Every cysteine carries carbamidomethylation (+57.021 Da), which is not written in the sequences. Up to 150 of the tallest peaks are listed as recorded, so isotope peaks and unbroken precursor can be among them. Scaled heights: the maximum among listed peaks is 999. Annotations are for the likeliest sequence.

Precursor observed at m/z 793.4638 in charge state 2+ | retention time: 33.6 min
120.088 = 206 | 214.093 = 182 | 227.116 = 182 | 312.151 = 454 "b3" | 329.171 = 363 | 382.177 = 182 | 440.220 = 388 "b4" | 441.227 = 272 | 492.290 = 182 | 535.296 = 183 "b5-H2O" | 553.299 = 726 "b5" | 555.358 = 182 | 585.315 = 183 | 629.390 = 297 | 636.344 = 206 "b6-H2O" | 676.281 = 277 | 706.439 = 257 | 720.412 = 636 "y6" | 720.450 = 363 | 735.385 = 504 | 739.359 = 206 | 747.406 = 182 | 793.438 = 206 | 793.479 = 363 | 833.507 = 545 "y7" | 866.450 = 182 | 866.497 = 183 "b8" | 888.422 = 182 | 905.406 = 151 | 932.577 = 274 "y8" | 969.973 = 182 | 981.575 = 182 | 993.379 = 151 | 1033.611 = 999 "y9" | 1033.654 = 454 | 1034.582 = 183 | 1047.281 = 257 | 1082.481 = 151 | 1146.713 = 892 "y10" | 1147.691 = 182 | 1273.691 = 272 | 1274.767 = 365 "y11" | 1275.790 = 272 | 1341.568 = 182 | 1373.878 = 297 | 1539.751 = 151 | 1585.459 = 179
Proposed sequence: DPVQLTVLPTVIYK
Match confidence: 90%
Mods: none
Formula: C75H124N16O21
Calculated mass: 1584.9127 Da
Error: +0.2 ppm
Bond coverage: 6 of 13
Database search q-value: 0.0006
Order taken from the database: D1-V3, P9-K14

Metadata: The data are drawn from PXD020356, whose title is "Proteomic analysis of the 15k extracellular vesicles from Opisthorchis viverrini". Derived from Opisthorchis viverrini. 15k EVs trypsin-shaved for surface peptides; sonicated to release cargo; pellet solubilised in Triton X-100/SDS for membrane proteins; SDS-PAGE in-gel digestion; Zip-Tip desalting; nanoLC C18 3-40% acetonitrile gradient; TripleTOF 6600 positive-mode IDA. Sample details: material: extracellular vesicles pelleting at 15,000 g (microvesicles); extract: EV cargo (luminal) proteins. Digested with trypsin. The data come from TripleTOF 6600.